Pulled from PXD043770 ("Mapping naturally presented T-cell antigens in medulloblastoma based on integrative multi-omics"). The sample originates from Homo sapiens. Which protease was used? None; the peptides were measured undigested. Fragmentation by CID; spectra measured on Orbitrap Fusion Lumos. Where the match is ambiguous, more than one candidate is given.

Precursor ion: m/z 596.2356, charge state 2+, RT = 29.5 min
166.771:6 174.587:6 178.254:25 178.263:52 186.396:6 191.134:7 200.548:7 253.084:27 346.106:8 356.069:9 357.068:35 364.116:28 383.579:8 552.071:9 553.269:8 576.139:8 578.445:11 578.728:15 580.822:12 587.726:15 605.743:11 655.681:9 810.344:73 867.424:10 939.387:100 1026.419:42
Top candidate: unassigned
Neutral mass: 1190.457 Da